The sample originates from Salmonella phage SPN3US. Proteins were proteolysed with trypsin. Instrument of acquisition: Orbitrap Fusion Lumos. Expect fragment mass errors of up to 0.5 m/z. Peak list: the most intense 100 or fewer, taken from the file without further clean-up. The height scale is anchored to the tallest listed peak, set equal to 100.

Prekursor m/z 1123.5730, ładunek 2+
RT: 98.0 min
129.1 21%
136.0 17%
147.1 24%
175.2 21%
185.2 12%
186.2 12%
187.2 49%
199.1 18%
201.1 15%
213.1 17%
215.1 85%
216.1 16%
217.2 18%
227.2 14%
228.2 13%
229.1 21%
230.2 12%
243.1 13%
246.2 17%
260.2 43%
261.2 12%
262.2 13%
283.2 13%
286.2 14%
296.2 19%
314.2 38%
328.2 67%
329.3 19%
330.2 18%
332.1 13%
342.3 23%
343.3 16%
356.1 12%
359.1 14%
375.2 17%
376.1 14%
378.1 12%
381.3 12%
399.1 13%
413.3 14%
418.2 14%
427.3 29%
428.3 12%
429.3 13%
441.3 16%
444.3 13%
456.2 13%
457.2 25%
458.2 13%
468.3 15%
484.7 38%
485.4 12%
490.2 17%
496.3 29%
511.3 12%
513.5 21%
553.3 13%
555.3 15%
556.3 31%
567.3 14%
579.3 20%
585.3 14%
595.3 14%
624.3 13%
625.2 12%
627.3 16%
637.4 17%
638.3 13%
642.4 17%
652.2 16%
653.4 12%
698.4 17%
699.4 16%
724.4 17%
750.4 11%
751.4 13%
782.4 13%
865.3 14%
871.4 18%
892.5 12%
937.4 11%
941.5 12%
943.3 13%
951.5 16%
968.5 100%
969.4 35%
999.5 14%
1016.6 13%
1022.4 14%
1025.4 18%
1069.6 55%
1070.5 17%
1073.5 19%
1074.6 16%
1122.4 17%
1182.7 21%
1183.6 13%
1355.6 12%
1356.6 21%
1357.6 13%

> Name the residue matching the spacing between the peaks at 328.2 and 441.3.
Gap of 113.1 observed, consistent with residue mass 113.1 for leucine or isoleucine (L/I).

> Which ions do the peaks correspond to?
129.1,y_1-H2O
147.1,y_1
187.2,a_2
215.1,b_2
260.2,y_2
328.2,b_3
375.2,y_3
413.3,a_4
441.3,b_4
490.2,y_4
555.3,b_5
637.4,y_5
750.4,y_6
782.4,b_7
865.3,y_7
1016.6,y_17(2+)
1073.5,y_9

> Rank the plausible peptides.
TLILNNLEFDHADIFDDLK (confidence 0.99)